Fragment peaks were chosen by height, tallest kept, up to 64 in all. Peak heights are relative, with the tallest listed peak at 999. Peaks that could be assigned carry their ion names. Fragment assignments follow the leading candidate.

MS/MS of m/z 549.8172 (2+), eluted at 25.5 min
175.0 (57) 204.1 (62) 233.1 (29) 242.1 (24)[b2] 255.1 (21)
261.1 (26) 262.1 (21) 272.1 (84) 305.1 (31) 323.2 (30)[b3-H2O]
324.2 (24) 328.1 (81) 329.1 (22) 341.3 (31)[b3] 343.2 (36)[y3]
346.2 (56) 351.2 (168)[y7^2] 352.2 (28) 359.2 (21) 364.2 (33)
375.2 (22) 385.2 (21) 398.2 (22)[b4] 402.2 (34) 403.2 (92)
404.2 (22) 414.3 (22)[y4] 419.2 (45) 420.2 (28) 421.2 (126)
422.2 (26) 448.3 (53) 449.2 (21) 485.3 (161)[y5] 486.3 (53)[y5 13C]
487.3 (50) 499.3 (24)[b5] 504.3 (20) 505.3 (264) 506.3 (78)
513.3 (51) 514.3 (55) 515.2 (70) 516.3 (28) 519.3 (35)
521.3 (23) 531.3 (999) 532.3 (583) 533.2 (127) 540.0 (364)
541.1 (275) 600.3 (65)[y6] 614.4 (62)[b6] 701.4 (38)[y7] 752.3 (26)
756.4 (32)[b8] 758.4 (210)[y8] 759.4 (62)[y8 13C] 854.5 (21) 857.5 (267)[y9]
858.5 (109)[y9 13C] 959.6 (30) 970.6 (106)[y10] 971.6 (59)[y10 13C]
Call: KLVGTDAAPAR [0.99]
Modified residues: none
Calculated monoisotopic mass: 1097.6193 Da
Matched intensity: 27%
Cleavages seen: 8 of 10
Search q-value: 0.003
From protein: Kynurenine formamidase (HNR31_000105, A0A7W0BWW4)
Location: 187-197
Species: Thermaerobacillus caldiproteolyticus
Measured neutral mass: 1097.620 Da

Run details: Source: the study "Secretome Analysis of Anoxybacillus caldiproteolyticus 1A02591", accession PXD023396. The material is from Thermaerobacillus caldiproteolyticus. Recorded for this sample: strain: 1A02591; material: culture supernatant (secretome); medium: casein medium (0.3% casein, 0.2% yeast extract, artificial seawater, pH 7.5); time: 12 h growth at 55°C; extract: TCA/acetone precipitated proteins, trypsin digest; genome: JAEILW000000000. Peptides were produced with trypsin as the protease. Mass spectrometer: LTQ Orbitrap Elite. Fragmentation method: CID. Fragment tolerance: 0.5 m/z.